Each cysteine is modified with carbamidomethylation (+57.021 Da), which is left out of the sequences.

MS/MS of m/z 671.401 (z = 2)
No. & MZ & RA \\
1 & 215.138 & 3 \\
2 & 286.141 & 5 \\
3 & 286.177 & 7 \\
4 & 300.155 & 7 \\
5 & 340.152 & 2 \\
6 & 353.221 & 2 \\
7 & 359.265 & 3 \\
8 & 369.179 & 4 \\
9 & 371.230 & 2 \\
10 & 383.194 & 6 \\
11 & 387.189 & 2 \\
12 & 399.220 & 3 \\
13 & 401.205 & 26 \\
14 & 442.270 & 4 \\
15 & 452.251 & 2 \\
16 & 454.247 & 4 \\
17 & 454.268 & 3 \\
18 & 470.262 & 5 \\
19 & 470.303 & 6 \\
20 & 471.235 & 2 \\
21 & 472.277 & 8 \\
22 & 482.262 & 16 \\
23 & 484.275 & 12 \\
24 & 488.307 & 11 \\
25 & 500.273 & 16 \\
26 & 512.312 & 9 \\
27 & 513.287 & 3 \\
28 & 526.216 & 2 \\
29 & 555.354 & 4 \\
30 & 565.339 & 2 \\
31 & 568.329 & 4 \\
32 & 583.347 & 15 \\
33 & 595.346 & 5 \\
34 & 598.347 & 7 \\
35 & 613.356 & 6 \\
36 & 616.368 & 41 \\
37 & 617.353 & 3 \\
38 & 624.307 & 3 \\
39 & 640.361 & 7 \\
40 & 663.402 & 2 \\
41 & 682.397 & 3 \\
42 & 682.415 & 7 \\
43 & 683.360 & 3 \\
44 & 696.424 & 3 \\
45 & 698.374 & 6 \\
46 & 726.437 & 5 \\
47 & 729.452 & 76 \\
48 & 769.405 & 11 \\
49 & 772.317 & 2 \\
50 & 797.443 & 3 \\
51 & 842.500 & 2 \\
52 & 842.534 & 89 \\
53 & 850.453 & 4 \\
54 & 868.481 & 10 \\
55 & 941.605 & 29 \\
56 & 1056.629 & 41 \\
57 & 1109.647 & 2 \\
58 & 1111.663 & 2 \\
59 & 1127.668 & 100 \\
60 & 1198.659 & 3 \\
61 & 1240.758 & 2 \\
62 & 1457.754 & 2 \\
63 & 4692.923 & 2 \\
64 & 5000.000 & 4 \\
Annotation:
  359.27 y3 +VIK
  488.31 y4 +E
  616.37 y5 +Q
  729.45 y6 +I
  842.53 y7 +I
  941.61 y8 +V
  1056.63 y9 +D
  1127.67 y10 +A
  1240.76 y11 +L
  215.14 b2 +TL
  286.18 b3 +A
  401.21 b4 +D
  500.27 b5 +V
  613.36 b6 +I
  726.44 b7 +I
  470.30 y4-H2O
  1109.65 y10-H2O
  383.19 b4-H2O
  482.26 b5-H2O
  595.35 b6-H2O
  472.28 a5
  286.14 internal-ADV
  300.16 internal-LAD
  470.26 internal-IQEV
  484.28 internal-IIQE
Plausible peptides:
1) TLADVIIQEVIK (very high)
Modified residues: none | Chemical formula: C61H108N14O19 | Calculated monoisotopic mass: 1340.7915 Da | Share of listed intensity explained: 77% | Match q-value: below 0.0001 | Order taken from the database: V10-K12

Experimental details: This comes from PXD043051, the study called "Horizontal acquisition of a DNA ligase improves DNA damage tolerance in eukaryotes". Organism: Adineta vaga. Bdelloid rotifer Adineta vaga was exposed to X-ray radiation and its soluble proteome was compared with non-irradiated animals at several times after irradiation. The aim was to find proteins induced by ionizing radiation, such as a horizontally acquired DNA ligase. Protease: trypsin. MS used: timsTOF Pro.